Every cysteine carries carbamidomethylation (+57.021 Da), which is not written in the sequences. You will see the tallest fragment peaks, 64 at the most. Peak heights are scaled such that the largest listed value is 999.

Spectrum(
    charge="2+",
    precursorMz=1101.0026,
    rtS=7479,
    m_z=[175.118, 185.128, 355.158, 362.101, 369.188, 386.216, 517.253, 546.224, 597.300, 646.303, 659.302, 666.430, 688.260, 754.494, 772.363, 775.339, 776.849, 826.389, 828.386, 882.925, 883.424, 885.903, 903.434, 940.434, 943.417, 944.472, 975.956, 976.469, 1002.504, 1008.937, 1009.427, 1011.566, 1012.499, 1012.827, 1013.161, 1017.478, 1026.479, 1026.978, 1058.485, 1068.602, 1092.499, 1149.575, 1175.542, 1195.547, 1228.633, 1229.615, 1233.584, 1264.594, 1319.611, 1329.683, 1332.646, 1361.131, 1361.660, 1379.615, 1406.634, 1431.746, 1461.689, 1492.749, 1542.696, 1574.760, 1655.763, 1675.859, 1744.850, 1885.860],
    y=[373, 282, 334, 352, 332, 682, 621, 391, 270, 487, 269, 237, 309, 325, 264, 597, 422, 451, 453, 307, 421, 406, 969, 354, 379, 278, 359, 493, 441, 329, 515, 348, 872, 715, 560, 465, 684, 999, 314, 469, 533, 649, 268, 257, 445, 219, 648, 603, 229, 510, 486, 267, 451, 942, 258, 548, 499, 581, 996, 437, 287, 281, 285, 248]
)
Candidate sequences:
- ALMDDLYDDFVKEEMPNR (near certain)
Modified residues: none; Formula: C95H145N23O33S2; Cleavages seen: 15 of 17; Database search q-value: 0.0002; Protein: Dissimilatory-type sulfite reductase subunit beta (dsrB, A0A9E4TBC8); Neutral mass: 2199.991 Da; Order not shown by the fragments: A1-L2, P16-N17
Annotation:
175.118	y1
185.128	b2
362.101	MDD internal
369.188	y3-NH3
386.216	y3
517.253	y4
546.224	b5
646.303	y5
659.302	b6
775.339	y6
828.386	y13²⁺
885.903	y14²⁺
903.434	y7
943.417	y15²⁺
1002.504	y8
1008.937	y16²⁺
1092.499	prec-NH3²⁺
1149.575	y9
1264.594	y10
1379.615	y11
1542.696	y12
1655.763	y13
1885.860	y15

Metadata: Proteolytic enzyme: trypsin. Fragmentation by HCD; spectra measured on Q Exactive HF.